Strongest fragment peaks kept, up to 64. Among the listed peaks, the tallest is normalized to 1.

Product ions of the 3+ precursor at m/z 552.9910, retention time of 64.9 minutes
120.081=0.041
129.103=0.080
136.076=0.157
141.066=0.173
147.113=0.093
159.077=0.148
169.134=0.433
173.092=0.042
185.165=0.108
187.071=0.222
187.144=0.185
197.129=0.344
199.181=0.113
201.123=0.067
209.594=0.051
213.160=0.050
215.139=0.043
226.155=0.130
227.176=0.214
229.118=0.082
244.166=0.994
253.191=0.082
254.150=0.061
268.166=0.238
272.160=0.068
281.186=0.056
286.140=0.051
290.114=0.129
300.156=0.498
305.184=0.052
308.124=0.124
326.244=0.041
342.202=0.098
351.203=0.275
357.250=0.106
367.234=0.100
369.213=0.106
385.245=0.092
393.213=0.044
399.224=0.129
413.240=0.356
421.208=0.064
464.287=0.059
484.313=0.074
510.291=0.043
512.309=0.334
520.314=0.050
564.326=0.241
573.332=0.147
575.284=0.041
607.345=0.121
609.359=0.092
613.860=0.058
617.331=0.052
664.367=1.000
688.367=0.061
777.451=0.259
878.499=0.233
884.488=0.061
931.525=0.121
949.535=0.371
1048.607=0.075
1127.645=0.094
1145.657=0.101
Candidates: {"ADILVPVATLGSYLPK": "almost certain, 99%"}
Formula: C78H129N17O22
Backbone bonds with an ion: 14 of 15
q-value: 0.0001
From protein: Phenylalanine--tRNA ligase beta subunit (pheT, P74296)
Residues: 86-101
Measured neutral mass: 1655.951 Da
Residues whose order the peaks leave open: A1-D2
What each peak is:
120.081=0.041 ?
129.103=0.080 y1-H2O
136.076=0.157 imm(Y)
141.066=0.173 ?
147.113=0.093 y1
159.077=0.148 a2
169.134=0.433 internal VP-CO
173.092=0.042 internal AT
185.165=0.108 internal LV-CO
187.071=0.222 b2
187.144=0.185 internal TL-CO
197.129=0.344 internal VP
199.181=0.113 internal IL-CO
201.123=0.067 internal DI-CO
209.594=0.051 ?
213.160=0.050 internal LV
215.139=0.043 internal TL
226.155=0.130 y2-H2O
227.176=0.214 internal IL
229.118=0.082 internal DI
244.166=0.994 y2
253.191=0.082 ?
254.150=0.061 ?
268.166=0.238 internal PVA
272.160=0.068 a3
281.186=0.056 ?
286.140=0.051 ?
290.114=0.129 internal GSY-H2O
300.156=0.498 b3
305.184=0.052 ?
308.124=0.124 internal GSY
326.244=0.041 internal ILV
342.202=0.098 internal DIL
351.203=0.275 ?
357.250=0.106 y3
367.234=0.100 internal VPVA
369.213=0.106 internal PVAT
385.245=0.092 a4
393.213=0.044 ?
399.224=0.129 ?
413.240=0.356 b4
421.208=0.064 internal LGSY
464.287=0.059 ?
484.313=0.074 a5
510.291=0.043 ?
512.309=0.334 b5
520.314=0.050 y4
564.326=0.241 y11-H2O^2
573.332=0.147 y11^2
575.284=0.041 ?
607.345=0.121 y5
609.359=0.092 b6
613.860=0.058 y12-H2O^2
617.331=0.052 ?
664.367=1.000 y6
688.367=0.061 ?
777.451=0.259 y7
878.499=0.233 y8
884.488=0.061 ?
931.525=0.121 y9-H2O
949.535=0.371 y9
1048.607=0.075 y10
1127.645=0.094 y11-H2O
1145.657=0.101 y11

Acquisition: The sample was obtained from Synechocystis sp. PCC 6803 substr. GT-I. The study asks why oscillating transcription under day-night cycles does not translate into oscillating protein levels in cyanobacteria. Synechocystis sp. PCC 6803 was grown in a turbidostat photobioreactor under an artificial sinusoidal day-night light regime and sampled at five diurnal time points in duplicate. The runs are the shotgun proteomics layer of a transcriptome, translatome and proteome comparison. Experimental condition: strain: PCC 6803 substrain GT-I; material: cells; medium: BG-11; setting: turbidostat photobioreactor, artificial day-night light regime, 7% CO2. Digestion: trypsin. How were the spectra acquired? On Q Exactive HF, using HCD.